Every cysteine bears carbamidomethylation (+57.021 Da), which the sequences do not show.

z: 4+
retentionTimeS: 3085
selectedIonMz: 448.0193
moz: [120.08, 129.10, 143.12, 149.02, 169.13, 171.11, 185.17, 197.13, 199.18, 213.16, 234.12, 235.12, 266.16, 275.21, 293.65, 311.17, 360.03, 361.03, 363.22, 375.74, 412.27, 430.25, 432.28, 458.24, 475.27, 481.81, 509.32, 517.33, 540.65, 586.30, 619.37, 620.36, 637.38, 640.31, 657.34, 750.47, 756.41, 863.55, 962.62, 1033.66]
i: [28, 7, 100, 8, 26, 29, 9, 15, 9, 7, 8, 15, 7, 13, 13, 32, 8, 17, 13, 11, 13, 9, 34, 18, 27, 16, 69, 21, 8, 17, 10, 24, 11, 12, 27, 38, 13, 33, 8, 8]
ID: GLPVNFQAVLLQPHKK
Estimated confidence: very high, 99%
Modifications: none; Explained intensity: 84%; Protein match: V-type proton ATPase subunit C 2 (ATP6V1C2, Q8NEY4); Protein positions: 356-371; Taxon: Homo sapiens; Observed mass: 1788.048 Da
Fragment annotation:
* 143.12 = a2
* 509.32 = y4
* 750.47 = y6
* 432.28 = y7++
* 863.55 = y7
* 311.17 = PVN internal
* 171.11 = b2
* 120.08 = Imm-F
* 657.34 = PVNFQA internal
* 169.13 = PV-CO internal
* 620.36 = y5-NH3
* 517.33 = y9++
* 458.24 = PVNF internal
* 586.30 = PVNFQ internal
* 481.81 = y8++
* 197.13 = PV internal
* 235.12 = PH internal
* 275.21 = y2
* 363.22 = PHK internal
* 756.41 = b7
* 412.27 = y3
* 375.74 = y6++
* 637.38 = y5
* 185.17 = VL-CO internal
* 1033.66 = y9
* 962.62 = y8
* 129.10 = y1-H2O
* 213.16 = VL internal
* 266.16 = HK internal

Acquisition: Sample source (organism): Homo sapiens. The experiment used HCD for fragmentation.